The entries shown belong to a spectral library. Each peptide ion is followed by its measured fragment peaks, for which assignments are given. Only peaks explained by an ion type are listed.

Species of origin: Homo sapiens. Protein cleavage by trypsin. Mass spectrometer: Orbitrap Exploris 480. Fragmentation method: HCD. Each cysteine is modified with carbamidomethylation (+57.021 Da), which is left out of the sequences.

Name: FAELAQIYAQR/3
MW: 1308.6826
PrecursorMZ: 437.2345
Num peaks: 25
120.081 59 immonium F
136.076 79 immonium Y
158.092 5 y1-NH3+
175.119 35 y1+
183.077 5 int. AE-H2O
191.118 13 a2+
200.103 13 int. AQ
201.087 8 int. AE
215.139 13 int. EL-CO
219.113 28 b2+
243.134 7 int. EL
286.151 14 y2-NH3+
303.178 12 y2+
313.189 7 int. LAQ
314.170 12 int. AEL
348.154 31 b3+
374.215 68 y3+
385.208 9 int. AELA
461.236 17 b4+
504.285 5 a5+
520.253 7 y4-NH3+
532.275 15 b5+
537.277 100 y4+
650.362 36 y5+
778.422 5 y6+
Assignment confidence: 0.99